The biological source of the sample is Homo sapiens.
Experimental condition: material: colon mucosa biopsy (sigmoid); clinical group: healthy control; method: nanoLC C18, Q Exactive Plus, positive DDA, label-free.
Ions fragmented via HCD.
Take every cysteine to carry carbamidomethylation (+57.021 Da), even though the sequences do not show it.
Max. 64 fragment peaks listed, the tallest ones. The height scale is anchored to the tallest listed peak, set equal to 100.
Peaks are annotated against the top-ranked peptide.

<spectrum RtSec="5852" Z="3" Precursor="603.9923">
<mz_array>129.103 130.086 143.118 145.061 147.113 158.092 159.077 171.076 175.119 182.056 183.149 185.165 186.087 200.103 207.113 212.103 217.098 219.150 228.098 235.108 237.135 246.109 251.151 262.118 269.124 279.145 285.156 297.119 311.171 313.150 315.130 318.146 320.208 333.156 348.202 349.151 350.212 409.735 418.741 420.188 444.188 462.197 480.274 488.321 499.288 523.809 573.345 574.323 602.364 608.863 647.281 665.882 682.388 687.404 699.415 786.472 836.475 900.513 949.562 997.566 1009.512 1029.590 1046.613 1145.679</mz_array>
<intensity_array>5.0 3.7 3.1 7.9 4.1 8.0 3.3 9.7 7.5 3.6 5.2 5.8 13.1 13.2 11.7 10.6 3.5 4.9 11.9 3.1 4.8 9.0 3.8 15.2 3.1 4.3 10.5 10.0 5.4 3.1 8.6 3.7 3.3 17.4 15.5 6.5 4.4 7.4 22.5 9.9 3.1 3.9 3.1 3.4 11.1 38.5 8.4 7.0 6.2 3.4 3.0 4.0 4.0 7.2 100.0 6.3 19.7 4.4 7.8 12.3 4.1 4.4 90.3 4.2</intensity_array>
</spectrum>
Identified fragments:
175.119,y1 +R
488.321,y4 +TVL
602.364,y5 +N
699.415,y6 +P
350.212,y6++
836.475,y7 +H
418.741,y7++
949.562,y8 +L
1046.613,y9 +P
523.809,y9++
1145.679,y10 +V
573.345,y10++
608.863,y11++ +A
665.882,y12++ +N
145.061,b2 +SG
246.109,b3 +T
158.092,y1-NH3
682.388,y6-NH3
409.735,y7-H2O++
1029.590,y9-NH3
228.098,b3-H2O
315.130,b4-H2O
462.197,b5-H2O
647.281,b7-H2O
159.077,int(GT)
186.087,int(NA)
207.113,int(SF-CO)
212.103,int(PN)
217.098,int(SF-H2O)
235.108,int(SF)
251.151,int(LH)
262.118,int(FN)
285.156,int(NAV)
313.150,int(PNT)
333.156,int(FNA)
348.202,int(PLH)
349.151,int(SFN)
420.188,int(SFNA)
First choice: SGTSFNAVPLHPNTVLR
Reliability: confident, 99%
PTMs: none
Calculated monoisotopic mass: 1808.9533 Da
Explained intensity: 77%
Cleavages seen: 12 of 16
Species: Homo sapiens
Neutral mass: 1808.955 Da
Residues whose order the peaks leave open: S1-G2, S4-F5, T14-L16